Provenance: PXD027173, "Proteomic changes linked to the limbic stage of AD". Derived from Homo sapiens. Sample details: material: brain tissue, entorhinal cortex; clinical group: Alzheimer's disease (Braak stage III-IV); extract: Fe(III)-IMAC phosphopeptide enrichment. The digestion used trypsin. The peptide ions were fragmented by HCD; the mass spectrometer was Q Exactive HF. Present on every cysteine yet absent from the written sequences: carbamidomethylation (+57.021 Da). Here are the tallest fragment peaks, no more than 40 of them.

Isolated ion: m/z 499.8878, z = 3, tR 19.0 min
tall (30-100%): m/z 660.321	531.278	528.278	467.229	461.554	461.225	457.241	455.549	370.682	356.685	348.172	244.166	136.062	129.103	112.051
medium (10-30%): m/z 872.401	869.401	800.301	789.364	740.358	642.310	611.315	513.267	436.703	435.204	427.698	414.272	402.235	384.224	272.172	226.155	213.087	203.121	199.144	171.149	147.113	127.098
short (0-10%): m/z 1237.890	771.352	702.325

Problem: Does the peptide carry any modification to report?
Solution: Yes, the peptide is modified: phosphorylation on T7.

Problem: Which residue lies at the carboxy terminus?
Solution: The residue is lysine (K).

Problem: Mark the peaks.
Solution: [(147.113, "y1"), (244.166, "y2"), (402.235, "y4"), (531.278, "y5"), (660.321, "y6"), (789.364, "y7"), (457.241, "b5"), (528.278, "b6"), (129.103, "y1-H2O"), (226.155, "y2-H2O"), (384.224, "y4-H2O"), (513.267, "y5-H2O"), (642.310, "y6-H2O"), (771.352, "y7-H2O"), (872.401, "y8-H3PO4"), (436.703, "y8-H3PO4++"), (611.315, "b7-H3PO4"), (740.358, "b8-H3PO4"), (370.682, "b8-H3PO4++"), (869.401, "b9-H3PO4"), (435.204, "b9-H3PO4++"), (467.229, "p-H3PO4+++")]

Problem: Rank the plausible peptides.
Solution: KAEGAAT(+79.97)EEEGTPK - high, 99%